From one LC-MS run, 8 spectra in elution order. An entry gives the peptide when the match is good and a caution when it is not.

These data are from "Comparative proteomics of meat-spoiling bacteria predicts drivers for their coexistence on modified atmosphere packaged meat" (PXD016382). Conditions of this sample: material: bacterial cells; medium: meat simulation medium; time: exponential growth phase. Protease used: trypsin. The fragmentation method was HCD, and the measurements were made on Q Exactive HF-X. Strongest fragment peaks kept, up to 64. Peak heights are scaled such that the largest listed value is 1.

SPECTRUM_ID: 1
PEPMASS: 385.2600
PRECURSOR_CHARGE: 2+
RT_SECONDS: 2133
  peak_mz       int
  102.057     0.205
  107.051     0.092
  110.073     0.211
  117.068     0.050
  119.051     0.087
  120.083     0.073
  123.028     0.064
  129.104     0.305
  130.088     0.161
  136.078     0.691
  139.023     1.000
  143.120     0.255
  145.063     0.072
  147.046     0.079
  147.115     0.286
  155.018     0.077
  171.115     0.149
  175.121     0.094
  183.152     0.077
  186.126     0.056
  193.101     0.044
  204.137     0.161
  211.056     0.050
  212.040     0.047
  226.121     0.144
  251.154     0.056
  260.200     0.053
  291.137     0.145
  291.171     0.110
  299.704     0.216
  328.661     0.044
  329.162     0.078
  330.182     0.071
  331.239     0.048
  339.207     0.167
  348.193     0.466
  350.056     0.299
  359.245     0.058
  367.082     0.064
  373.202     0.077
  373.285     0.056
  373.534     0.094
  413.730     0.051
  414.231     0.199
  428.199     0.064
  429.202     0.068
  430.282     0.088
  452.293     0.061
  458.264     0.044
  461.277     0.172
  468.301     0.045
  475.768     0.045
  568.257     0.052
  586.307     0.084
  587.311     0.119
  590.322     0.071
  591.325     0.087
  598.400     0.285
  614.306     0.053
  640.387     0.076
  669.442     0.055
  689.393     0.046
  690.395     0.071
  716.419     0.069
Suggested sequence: VAPQIIK via the M+1 peak
How sure: 0.98
Modified residues: none
Molecular formula: C36H65N9O9
Matched intensity: 21%
Cleavages seen: 5 of 6
Taxon: Leuconostoc gelidum
Matched peaks:
y1-H2O: 129.104
y1-NH3: 130.088
a2: 143.120
y1: 147.115
b2: 171.115
y2: 260.200
y5^2: 299.704
y3: 373.285
y5: 598.400
y6: 669.442

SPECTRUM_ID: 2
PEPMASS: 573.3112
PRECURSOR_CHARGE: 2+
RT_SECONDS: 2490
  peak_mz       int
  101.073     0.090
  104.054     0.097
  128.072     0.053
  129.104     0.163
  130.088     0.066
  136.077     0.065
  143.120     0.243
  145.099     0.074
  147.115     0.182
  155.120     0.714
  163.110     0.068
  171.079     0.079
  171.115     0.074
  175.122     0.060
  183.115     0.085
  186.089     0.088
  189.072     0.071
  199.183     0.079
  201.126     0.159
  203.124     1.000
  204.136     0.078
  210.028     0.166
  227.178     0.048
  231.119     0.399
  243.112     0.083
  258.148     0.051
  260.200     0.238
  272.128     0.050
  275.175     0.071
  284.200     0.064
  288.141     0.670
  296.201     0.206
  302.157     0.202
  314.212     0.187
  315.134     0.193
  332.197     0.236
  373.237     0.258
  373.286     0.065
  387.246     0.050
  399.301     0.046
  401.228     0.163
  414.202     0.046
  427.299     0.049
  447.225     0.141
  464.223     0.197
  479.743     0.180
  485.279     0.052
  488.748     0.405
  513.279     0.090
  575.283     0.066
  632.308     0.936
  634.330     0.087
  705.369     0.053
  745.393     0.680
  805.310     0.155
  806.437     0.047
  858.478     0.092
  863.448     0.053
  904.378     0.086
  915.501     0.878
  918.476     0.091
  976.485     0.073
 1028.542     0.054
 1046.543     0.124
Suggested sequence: VMGLIGQN(+0.98)GAGK
How sure: 0.99
Modified residues: deamidation on N8
Molecular formula: C48H84N14O16S
Matched intensity: 61%
Cleavages seen: 11 of 11
Matched peaks:
immonium Q: 101.073
immonium M: 104.054
y1-H2O: 129.104
y1-NH3: 130.088
int(GL-CO): 143.120
y1: 147.115
int(GL): 171.115
int(GQ): 186.089
int(MG): 189.072
int(LI-CO): 199.183
a2: 203.124
y2: 204.136
int(LI): 227.178
b2: 231.119
y3-NH3: 258.148
y3: 275.175
int(GLI): 284.200
b3: 288.141
int(MGL): 302.157
y4: 332.197
b4: 401.228
int(IGQN(+0.98)): 414.202
y5: 447.225
y6: 575.283
y7: 632.308
y8: 745.393
y9: 858.478
y10: 915.501
y11: 1046.543

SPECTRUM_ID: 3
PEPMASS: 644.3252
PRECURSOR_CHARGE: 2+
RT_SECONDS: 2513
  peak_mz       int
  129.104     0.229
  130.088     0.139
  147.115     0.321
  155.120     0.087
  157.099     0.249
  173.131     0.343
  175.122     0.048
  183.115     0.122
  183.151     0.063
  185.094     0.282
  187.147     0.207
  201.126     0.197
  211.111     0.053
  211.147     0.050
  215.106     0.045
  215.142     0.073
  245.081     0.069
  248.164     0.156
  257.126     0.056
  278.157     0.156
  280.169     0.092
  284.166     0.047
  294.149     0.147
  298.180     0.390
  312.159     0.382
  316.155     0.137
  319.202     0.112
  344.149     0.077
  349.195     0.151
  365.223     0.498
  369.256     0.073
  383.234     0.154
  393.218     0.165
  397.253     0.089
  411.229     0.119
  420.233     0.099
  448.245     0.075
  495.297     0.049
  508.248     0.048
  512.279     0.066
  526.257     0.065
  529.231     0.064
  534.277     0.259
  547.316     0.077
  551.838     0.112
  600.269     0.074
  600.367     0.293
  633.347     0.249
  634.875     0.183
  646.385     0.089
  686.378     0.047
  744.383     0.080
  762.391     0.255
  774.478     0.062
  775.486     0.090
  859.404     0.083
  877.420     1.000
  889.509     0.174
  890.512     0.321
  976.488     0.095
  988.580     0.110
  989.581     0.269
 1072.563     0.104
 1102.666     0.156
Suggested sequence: EVT(-18.01)VDEVNAAMK
How sure: 0.45
Lower-ranked matches: E(-18.01)VTVDEVNAAMK (0.40)
The fragments leave the site open.
Matched peaks under the best match:
y1-H2O: 129.104
y1-NH3: 130.088
y1: 147.115
int(VT(-18.01)-CO): 155.120
int(VT(-18.01)): 183.115
a2: 201.126
b2-H2O: 211.111
int(VD): 215.106
int(DE): 245.081
int(NAA): 257.126
y2: 278.157
a3: 284.166
b3-H2O: 294.149
b3: 312.159
int(VDE): 344.149
y3: 349.195
a4: 383.234
b4-H2O: 393.218
b4: 411.229
y4: 420.233
b5-H2O: 508.248
b5: 526.257
y5: 534.277
y6: 633.347
y7-H2O: 744.383
y7: 762.391
y8-H2O: 859.404
y8: 877.420
y9: 976.488

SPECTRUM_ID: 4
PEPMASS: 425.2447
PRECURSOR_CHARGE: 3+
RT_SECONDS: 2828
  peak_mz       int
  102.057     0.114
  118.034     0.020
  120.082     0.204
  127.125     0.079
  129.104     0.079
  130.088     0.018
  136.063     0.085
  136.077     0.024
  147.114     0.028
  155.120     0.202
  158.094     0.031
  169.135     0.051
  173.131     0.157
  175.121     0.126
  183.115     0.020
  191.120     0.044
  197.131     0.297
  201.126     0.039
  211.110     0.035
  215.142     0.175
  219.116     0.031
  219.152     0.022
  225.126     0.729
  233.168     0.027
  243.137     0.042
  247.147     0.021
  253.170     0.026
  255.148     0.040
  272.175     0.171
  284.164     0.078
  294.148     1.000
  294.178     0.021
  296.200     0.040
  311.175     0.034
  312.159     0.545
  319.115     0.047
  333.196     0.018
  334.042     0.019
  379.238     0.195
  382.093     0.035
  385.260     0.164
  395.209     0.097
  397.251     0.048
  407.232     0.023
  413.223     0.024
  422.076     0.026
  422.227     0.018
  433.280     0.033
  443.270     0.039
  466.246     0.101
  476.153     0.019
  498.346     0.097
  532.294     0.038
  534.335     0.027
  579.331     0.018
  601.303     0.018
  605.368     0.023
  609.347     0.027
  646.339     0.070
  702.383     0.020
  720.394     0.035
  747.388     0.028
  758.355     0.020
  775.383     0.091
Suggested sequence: IRFDNELLPR via the M+1 peak
How sure: 0.99
Modified residues: none
Molecular formula: C57H93N17O16
Matched intensity: 20%
Cleavages seen: 6 of 9
Taxon: Leuconostoc gelidum
Matched peaks:
immonium E: 102.057
immonium F: 120.082
y1-NH3: 158.094
y1: 175.121
b2-NH3: 253.170
y2-NH3: 255.148
y2: 272.175
y3: 385.260
y4: 498.346
b4: 532.294
b5: 646.339
a6: 747.388
b6-NH3: 758.355
b6: 775.383

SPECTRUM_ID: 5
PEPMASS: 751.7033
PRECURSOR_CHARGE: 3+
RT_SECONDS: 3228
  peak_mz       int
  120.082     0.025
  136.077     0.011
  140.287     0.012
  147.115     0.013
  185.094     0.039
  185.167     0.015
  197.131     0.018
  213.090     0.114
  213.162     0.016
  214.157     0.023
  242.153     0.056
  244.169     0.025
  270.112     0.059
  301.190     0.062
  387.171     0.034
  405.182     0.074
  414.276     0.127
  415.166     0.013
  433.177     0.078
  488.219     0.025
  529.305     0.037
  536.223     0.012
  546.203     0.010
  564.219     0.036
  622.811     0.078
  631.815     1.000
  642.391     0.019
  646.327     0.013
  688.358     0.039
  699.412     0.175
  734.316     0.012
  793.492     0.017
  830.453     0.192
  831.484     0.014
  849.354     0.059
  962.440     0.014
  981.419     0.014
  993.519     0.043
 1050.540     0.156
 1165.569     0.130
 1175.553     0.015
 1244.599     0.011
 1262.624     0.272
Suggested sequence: no reliable match

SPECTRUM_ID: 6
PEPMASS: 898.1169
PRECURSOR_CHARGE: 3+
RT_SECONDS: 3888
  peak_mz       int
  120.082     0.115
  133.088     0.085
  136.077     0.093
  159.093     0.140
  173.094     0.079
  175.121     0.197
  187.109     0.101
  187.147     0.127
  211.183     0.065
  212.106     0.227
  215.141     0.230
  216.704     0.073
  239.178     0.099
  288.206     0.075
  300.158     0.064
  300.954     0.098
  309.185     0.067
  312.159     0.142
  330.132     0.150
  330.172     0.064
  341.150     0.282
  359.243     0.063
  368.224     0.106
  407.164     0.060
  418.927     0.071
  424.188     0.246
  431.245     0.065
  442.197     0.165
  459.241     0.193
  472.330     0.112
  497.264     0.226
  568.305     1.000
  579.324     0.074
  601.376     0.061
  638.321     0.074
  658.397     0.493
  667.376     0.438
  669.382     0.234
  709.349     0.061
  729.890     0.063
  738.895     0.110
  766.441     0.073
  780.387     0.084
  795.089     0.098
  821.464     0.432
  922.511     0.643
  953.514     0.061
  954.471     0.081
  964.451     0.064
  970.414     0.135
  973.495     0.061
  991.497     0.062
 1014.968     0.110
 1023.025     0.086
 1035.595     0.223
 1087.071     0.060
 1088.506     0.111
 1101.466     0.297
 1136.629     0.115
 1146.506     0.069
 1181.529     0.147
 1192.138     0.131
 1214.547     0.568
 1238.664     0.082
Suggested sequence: DVWTAMHDM(+15.99)LPNETLTYGELAIR
How sure: 0.50
Lower-ranked matches: DVWTAM(+15.99)HDMLPNETLTYGELAIR (0.30); DVW(+15.99)TAMHDMLPNETLTYGELAIR (0.05)
The fragments leave the site open.
Taxon: Leuconostoc gelidum
Matched peaks under the best match:
immonium Y: 136.077
immonium W: 159.093
y1: 175.121
a2: 187.109
y2: 288.206
int(GEL): 300.158
int(PNE): 341.150
y3: 359.243
int(PNET): 442.197
y4: 472.330
y5: 601.376
y6: 658.397
y13-H2O^2: 729.890
y13^2: 738.895
y7: 821.464
y8: 922.511
y9: 1035.595
y10: 1136.629

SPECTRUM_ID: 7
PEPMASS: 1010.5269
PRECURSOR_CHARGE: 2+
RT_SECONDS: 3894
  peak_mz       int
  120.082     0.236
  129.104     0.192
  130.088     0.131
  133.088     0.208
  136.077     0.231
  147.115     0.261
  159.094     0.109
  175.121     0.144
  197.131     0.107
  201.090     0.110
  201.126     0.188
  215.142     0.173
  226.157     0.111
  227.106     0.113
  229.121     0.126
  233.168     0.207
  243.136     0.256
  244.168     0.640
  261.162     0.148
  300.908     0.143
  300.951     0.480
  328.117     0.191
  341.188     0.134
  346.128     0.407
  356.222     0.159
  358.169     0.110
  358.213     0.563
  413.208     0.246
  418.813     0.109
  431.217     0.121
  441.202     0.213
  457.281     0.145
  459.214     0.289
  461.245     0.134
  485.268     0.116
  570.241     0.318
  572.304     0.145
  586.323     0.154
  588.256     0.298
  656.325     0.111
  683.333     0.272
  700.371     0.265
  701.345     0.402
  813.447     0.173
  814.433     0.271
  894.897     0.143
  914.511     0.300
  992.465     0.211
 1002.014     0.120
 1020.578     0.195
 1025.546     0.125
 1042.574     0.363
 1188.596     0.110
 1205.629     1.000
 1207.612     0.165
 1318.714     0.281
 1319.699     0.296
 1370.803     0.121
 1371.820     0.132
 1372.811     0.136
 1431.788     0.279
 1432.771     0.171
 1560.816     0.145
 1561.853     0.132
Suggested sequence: ETDIELLYQTLNEVNPK via the M+1 peak
How sure: 0.99
Modified residues: none
Molecular formula: C89H143N21O32
Matched intensity: 68%
Cleavages seen: 14 of 16
Taxon: Leuconostoc gelidum
Matched peaks:
y1-H2O: 129.104
y1-NH3: 130.088
immonium Y: 136.077
y1: 147.115
int(TL-H2O): 197.131
int(DI-CO): 201.126
int(TL): 215.142
y2-H2O: 226.157
int(DI): 229.121
int(IE): 243.136
y2: 244.168
b3-H2O: 328.117
y3-NH3: 341.188
b3: 346.128
int(IEL): 356.222
y3: 358.213
a4: 431.217
b4-H2O: 441.202
y4: 457.281
b4: 459.214
b5-H2O: 570.241
y5: 586.323
b5: 588.256
b6-H2O: 683.333
y6: 700.371
b6: 701.345
y7: 813.447
b7: 814.433
y8: 914.511
y9-NH3: 1025.546
y9: 1042.574
b10-H2O: 1188.596
y10: 1205.629
y11: 1318.714
b11: 1319.699
y12: 1431.788

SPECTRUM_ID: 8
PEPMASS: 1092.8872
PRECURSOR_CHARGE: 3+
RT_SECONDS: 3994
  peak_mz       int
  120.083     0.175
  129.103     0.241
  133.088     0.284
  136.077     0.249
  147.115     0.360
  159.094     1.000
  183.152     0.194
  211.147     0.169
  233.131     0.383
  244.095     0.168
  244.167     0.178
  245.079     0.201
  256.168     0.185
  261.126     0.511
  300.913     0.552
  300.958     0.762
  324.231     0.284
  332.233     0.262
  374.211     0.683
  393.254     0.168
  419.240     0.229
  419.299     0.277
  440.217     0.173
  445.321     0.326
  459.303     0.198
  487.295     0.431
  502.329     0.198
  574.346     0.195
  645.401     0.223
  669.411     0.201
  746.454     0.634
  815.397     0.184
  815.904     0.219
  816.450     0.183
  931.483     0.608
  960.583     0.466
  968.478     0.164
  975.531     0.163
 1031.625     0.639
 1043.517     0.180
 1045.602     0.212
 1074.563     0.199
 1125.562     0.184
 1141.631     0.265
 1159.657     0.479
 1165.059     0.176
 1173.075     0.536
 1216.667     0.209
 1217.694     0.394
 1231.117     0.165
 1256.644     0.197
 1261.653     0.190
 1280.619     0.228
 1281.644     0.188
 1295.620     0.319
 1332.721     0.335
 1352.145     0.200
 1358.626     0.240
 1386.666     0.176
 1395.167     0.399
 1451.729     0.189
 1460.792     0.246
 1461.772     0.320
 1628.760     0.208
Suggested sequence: YPIISIEDPIDENEWEDWATITAELGKK via the M+1 peak
How sure: 0.99
Modified residues: none
Molecular formula: C149H223N33O50
Matched intensity: 63%
Cleavages seen: 19 of 27
Matched peaks:
y1-H2O: 129.103
immonium Y: 136.077
y1: 147.115
immonium W: 159.094
int(PI-CO): 183.152
int(PI): 211.147
a2: 233.131
int(EN): 244.095
int(ED): 245.079
b2: 261.126
int(PII): 324.231
y3: 332.233
b3: 374.211
y4: 445.321
a4: 459.303
b4: 487.295
y5: 574.346
y6: 645.401
b6-H2O: 669.411
y7: 746.454
y14-NH3^2: 815.904
b7: 816.450
b8: 931.483
y9: 960.583
y10: 1031.625
b10: 1141.631
y20^2: 1173.075
y11: 1217.694
b11: 1256.644
y12: 1332.721
y24-NH3^2: 1386.666
y24^2: 1395.167
y25^2: 1451.729
y13: 1461.772
b14: 1628.760